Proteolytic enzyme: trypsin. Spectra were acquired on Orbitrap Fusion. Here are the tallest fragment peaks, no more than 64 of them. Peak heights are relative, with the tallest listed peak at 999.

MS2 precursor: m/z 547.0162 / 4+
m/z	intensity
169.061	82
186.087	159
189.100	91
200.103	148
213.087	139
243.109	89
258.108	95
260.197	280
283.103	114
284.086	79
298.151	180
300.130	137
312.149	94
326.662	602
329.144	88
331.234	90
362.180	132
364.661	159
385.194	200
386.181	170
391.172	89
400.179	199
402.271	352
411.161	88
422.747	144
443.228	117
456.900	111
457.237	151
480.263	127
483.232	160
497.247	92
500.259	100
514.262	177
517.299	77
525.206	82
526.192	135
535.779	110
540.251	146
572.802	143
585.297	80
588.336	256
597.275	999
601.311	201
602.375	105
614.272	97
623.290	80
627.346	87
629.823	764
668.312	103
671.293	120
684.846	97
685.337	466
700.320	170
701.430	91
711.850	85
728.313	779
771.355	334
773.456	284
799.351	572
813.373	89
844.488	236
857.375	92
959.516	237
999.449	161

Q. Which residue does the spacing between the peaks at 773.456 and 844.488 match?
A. The peaks are 71.032 apart, matching alanine (A) with residue mass 71.037.

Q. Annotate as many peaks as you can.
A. internal QG = 186.09, internal AQ = 200.10, internal PD = 213.09, internal QGG = 243.11, internal ADA = 258.11, y2 = 260.20, internal QGGG = 300.13, internal ADAA = 329.14, y3 = 331.23, b8²⁺ = 364.66, b5 = 385.19, b9-H2O²⁺ = 391.17, b9²⁺ = 400.18, y4 = 402.27, y9²⁺ = 422.75, y10²⁺ = 480.26, y5 = 517.30, y11-NH3²⁺ = 535.78, y12²⁺ = 572.80, y6 = 588.34, b7 = 597.28, y13²⁺ = 601.31, y14²⁺ = 629.82, y15-H2O²⁺ = 684.85, y15-NH3²⁺ = 685.34, a8 = 700.32, b8 = 728.31, a9 = 771.36, y8 = 773.46, b9 = 799.35, y9 = 844.49, y10 = 959.52

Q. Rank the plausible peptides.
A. GGGGRPDMAQGGGQDAGKADAAIK
ID confidence: 0.99

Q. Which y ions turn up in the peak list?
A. y2, y3, y4, y5, y6, y8, y9, y10, y12, y13 and y14.

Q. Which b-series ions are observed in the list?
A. b5, b7, b8 and b9.

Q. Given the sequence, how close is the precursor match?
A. Since the calculated m/z is 547.0158, the error works out to +0.7 ppm.